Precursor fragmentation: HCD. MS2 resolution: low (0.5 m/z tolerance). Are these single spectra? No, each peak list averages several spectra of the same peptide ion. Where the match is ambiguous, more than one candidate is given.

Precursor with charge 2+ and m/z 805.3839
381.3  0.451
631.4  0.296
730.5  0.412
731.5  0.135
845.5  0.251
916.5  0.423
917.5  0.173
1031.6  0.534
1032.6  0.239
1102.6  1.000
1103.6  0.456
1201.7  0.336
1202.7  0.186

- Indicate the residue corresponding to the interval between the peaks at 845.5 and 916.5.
  Observed difference: 71.0. Matching residue: alanine (A). Residue mass: 71.0.

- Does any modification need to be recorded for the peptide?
  No modifications to list.

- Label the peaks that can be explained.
  m/z 631.4: y6
m/z 730.5: y7
m/z 845.5: y8
m/z 916.5: y9
m/z 1031.6: y10
m/z 1102.6: y11
m/z 1201.7: y12
m/z 381.3: a4
m/z 731.5: y7+i
m/z 917.5: y9+i
m/z 1032.6: y10+i
m/z 1103.6: y11+i
m/z 1202.7: y12+i

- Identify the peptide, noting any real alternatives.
  FGGFVADADVGEQAAR (confidence 0.99)

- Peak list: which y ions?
  y6, y7, y8, y9, y10, y11 and y12.

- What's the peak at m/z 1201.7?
  It is y12 at m/z 1201.7: the last 12 residues (VADADVGEQAAR), charge 1+.

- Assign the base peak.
  You are looking at y11 at m/z 1102.6, which corresponds to the last 11 residues (ADADVGEQAAR), charge 1+.